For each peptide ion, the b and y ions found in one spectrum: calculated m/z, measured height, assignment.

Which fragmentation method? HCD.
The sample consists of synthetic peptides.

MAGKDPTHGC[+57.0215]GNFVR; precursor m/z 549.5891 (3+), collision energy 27
	175.119; 11 (y1)
	203.085; 17 (b2)
	419.697; 9 (b8^2+)
	448.208; 4 (b9^2+)
	473.719; 24 (y8^2+)
	503.228; 31 (b5)
	524.243; 4 (y9^2+)
	572.769; 70 (y10^2+)
	630.283; 33 (y11^2+)
	694.330; 12 (y12^2+)
	701.329; 13 (b7)
	722.841; 100 (y13^2+)
	752.351; 9 (y6)
	758.360; 71 (y14^2+)
	809.372; 29 (y7)
	838.388; 3 (b8)

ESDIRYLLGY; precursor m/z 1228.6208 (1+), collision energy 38
	182.081; 2 (y1)
	217.082; 2 (b2)
	239.103; 3 (y2)
	332.109; 24 (b3)
	352.187; 4 (y3)
	445.193; 6 (b4)
	465.271; 1 (y4)
	601.294; 17 (b5)
	628.334; 1 (y5)
	764.357; 4 (b6)
	784.435; 5 (y6)
	877.441; 3 (b7)
	897.519; 100 (y7)
	990.525; 2 (b8)
	1012.546; 2 (y8)
	1047.547; 8 (b9)
	1099.578; 4 (y9)

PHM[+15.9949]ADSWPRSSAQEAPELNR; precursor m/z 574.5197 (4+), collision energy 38
	175.119; 26 (y1)
	227.099; 17 (b4^2+)
	235.119; 36 (b2)
	289.162; 3 (y2)
	314.674; 28 (y5^2+)
	350.193; 2 (y6^2+)
	382.154; 5 (b3)
	402.246; 20 (y3)
	514.262; 5 (y9^2+)
	531.289; 23 (y4)
	568.218; 3 (b5)
	628.341; 100 (y5)
	634.777; 3 (b11^2+)
	670.296; 16 (b12^2+)
	699.378; 10 (y6)
	727.871; 3 (y13^2+)
	734.325; 11 (b13^2+)
	798.847; 8 (b14^2+)

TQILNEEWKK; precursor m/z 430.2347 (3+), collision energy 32
	147.113; 34 (y1)
	230.114; 100 (b2)
	231.147; 4 (y3^2+)
	275.208; 35 (y2)
	295.668; 1 (y4^2+)
	343.198; 23 (b3)
	360.190; 2 (y5^2+)
	417.211; 17 (y6^2+)
	461.287; 45 (y3)
	473.753; 35 (y7^2+)
	530.295; 14 (y8^2+)
	570.325; 1 (b5)
	590.330; 28 (y4)
	699.367; 2 (b6)
	719.372; 30 (y5)
	833.415; 90 (y6)
	946.499; 42 (y7)
	1059.583; 1 (y8)

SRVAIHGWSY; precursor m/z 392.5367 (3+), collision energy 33
	182.081; 62 (y1)
	244.140; 7 (b2)
	269.113; 7 (y2)
	332.698; 61 (b6^2+)
	343.209; 4 (b3)
	361.209; 60 (b7^2+)
	414.246; 26 (b4)
	454.248; 10 (b8^2+)
	497.764; 30 (b9^2+)
	527.330; 100 (b5)
	664.389; 26 (b6)
	721.410; 31 (b7)

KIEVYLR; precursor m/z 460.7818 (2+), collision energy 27
	175.119; 6 (y1)
	242.186; 8 (b2)
	288.203; 2 (y2)
	371.229; 3 (b3)
	396.734; 1 (y6^2+)
	451.266; 10 (y3)
	470.297; 1 (b4)
	550.335; 19 (y4)
	633.361; 1 (b5)
	679.377; 100 (y5)
	746.445; 1 (b6)
	792.461; 68 (y6)

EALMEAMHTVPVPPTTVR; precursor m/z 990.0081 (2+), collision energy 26
	175.119; 14 (y1)
	445.212; 4 (b4)
	645.291; 7 (b6)
	670.388; 66 (y6)
	776.332; 7 (b7)
	833.426; 7 (y15^2+)
	866.509; 100 (y8)
	913.391; 15 (b8)
	965.578; 20 (y9)
	1014.438; 19 (b9)
	1066.625; 30 (y10)
	1113.507; 35 (b10)
	1203.684; 21 (y11)
	1309.628; 33 (b12)
	1334.725; 7 (y12)

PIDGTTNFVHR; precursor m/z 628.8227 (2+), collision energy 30
	175.119; 32 (y1)
	211.144; 39 (b2)
	312.178; 16 (y2)
	326.171; 24 (b3)
	383.193; 8 (b4)
	466.241; 10 (y8^2+)
	484.240; 4 (b5)
	523.754; 28 (y9^2+)
	558.315; 8 (y4)
	580.296; 16 (y10^2+)
	585.288; 6 (b6)
	672.358; 12 (y5)
	699.331; 4 (b7)
	773.405; 20 (y6)
	874.453; 11 (y7)
	931.474; 31 (y8)
	1046.501; 100 (y9)
	1159.585; 18 (y10)

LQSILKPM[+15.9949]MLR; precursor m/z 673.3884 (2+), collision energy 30
	175.119; 14 (y1)
	242.150; 55 (b2)
	288.203; 4 (y2)
	329.182; 41 (b3)
	396.217; 4 (y6^2+)
	442.266; 18 (b4)
	452.759; 4 (y7^2+)
	509.301; 6 (y8^2+)
	552.817; 42 (y9^2+)
	555.350; 4 (b5)
	616.846; 13 (y10^2+)
	663.332; 100 (y5)
	791.427; 49 (y6)
	904.511; 56 (y7)
	1017.595; 5 (y8)
	1104.627; 61 (y9)

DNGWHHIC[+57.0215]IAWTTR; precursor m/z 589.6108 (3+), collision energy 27
	175.119; 14 (y1)
	230.077; 24 (b2)
	276.167; 4 (y2)
	282.150; 4 (y4^2+)
	287.099; 13 (b3)
	374.211; 3 (y6^2+)
	430.694; 6 (b7^2+)
	454.226; 4 (y7^2+)
	510.709; 58 (b8^2+)
	563.294; 81 (y4)
	567.251; 28 (b9^2+)
	579.298; 32 (y9^2+)
	602.769; 23 (b10^2+)
	634.331; 96 (y5)
	647.827; 75 (y10^2+)
	747.296; 13 (b6)
	747.415; 38 (y6)
	769.378; 100 (y12^2+)
	860.380; 11 (b7)
	907.445; 53 (y7)
	1157.588; 11 (y9)
	1204.532; 4 (b10)

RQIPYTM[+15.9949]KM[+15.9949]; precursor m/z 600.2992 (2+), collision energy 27
	166.053; 26 (y1)
	285.167; 6 (b2)
	294.148; 33 (y2)
	380.211; 2 (b6^2+)
	398.251; 100 (b3)
	441.184; 10 (y3)
	453.729; 2 (b7^2+)
	495.304; 4 (b4)
	517.776; 7 (b8^2+)
	542.231; 11 (y4)
	658.367; 31 (b5)
	705.295; 3 (y5)
	759.415; 35 (b6)
	802.347; 44 (y6)
	906.450; 59 (b7)
	915.431; 3 (y7)
	1034.545; 20 (b8)
	1043.490; 2 (y8)

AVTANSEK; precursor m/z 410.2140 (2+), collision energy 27
	147.113; 4 (y1)
	171.113; 22 (b2)
	272.160; 1 (b3)
	276.155; 2 (y2)
	325.161; 2 (y6^2+)
	363.187; 6 (y3)
	374.695; 1 (y7^2+)
	477.230; 11 (y4)
	548.267; 14 (y5)
	649.315; 100 (y6)
	748.384; 3 (y7)

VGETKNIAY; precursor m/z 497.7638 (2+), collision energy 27
	157.097; 19 (b2)
	182.081; 100 (y1)
	253.118; 30 (y2)
	258.145; 2 (b5^2+)
	286.140; 7 (b3)
	366.202; 1 (y3)
	371.708; 11 (b7^2+)
	387.187; 6 (b4)
	407.227; 9 (b8^2+)
	419.719; 1 (y7^2+)
	480.245; 2 (y4)
	515.282; 5 (b5)
	608.340; 6 (y5)
	629.325; 18 (b6)
	709.388; 15 (y6)
	742.409; 47 (b7)
	813.446; 55 (b8)
	838.430; 11 (y7)
	895.452; 38 (y8)